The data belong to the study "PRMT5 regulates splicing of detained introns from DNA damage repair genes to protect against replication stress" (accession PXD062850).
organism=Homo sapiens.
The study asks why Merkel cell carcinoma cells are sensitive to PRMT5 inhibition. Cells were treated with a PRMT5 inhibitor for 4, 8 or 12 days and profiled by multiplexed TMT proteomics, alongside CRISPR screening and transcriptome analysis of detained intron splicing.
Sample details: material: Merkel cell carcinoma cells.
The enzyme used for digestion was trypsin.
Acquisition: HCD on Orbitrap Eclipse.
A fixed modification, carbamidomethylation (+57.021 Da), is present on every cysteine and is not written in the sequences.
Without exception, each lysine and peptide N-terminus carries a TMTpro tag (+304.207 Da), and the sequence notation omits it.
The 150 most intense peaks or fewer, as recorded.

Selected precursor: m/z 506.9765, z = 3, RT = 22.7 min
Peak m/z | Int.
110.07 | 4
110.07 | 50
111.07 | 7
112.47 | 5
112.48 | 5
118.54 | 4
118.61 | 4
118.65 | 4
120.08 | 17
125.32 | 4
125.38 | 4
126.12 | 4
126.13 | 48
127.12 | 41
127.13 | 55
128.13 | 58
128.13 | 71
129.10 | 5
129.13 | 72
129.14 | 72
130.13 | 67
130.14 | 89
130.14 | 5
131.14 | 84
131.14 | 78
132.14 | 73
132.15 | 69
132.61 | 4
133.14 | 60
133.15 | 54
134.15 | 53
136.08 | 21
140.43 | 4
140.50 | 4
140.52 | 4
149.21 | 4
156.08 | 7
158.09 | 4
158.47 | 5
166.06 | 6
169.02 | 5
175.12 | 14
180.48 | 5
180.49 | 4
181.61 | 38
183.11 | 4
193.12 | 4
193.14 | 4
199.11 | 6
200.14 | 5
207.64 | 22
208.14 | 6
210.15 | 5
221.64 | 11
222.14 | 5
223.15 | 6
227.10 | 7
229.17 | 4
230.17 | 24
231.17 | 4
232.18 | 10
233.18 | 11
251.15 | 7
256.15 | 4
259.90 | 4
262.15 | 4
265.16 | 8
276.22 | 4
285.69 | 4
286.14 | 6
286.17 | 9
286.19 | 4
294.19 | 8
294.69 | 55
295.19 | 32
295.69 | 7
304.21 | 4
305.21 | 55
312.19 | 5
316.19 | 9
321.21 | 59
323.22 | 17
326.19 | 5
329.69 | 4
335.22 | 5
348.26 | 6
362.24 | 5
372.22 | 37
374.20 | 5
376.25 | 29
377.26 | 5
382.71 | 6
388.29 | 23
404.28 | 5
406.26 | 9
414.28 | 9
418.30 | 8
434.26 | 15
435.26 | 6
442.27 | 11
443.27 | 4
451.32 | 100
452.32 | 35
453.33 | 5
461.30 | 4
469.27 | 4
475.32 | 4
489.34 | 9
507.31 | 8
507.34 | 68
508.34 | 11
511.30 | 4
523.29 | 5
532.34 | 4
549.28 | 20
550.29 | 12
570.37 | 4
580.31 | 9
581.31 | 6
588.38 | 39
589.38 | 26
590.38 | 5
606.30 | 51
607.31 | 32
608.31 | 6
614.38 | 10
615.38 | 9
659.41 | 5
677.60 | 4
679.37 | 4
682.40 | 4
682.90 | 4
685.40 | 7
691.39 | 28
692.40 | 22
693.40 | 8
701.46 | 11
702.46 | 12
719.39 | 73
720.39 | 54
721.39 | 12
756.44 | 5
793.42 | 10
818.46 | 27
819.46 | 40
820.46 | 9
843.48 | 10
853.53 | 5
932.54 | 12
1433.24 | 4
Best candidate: EDGLVLHK
Probability: 99%
Calculated monoisotopic mass: 1517.9063 Da; Explained intensity: 67%; Cleavages seen: 7 of 7; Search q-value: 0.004; Organism: Homo sapiens; Order taken from the database: none
Ion assignments:
m/z 110.07: imm(H)
m/z 111.07: imm(H) M+1
m/z 126.12: reporter
m/z 126.13: reporter
m/z 127.12: reporter
m/z 127.13: reporter
m/z 128.13: reporter
m/z 128.13: reporter
m/z 129.13: reporter
m/z 129.14: reporter
m/z 130.13: reporter
m/z 130.14: reporter
m/z 130.14: reporter
m/z 131.14: reporter
m/z 131.14: reporter
m/z 132.14: reporter
m/z 132.15: reporter
m/z 133.14: reporter
m/z 133.15: reporter
m/z 134.15: reporter
m/z 286.14: internal-DGL
m/z 294.69: y2 2+
m/z 295.19: y2 2+ M+1
m/z 295.69: y2 2+ M+2
m/z 305.21: whole tag
m/z 406.26: a1
m/z 434.26: b1
m/z 435.26: b1 M+1
m/z 451.32: y1
m/z 452.32: y1 M+1
m/z 453.33: y1 M+2
m/z 549.28: b2
m/z 550.29: b2 M+1
m/z 570.37: y2-H2O
m/z 588.38: y2
m/z 589.38: y2 M+1
m/z 590.38: y2 M+2
m/z 606.30: b3
m/z 607.31: b3 M+1
m/z 608.31: b3 M+2
m/z 691.39: a4
m/z 692.40: a4 M+1
m/z 693.40: a4 M+2
m/z 701.46: y3
m/z 719.39: b4
m/z 720.39: b4 M+1
m/z 721.39: b4 M+2
m/z 818.46: b5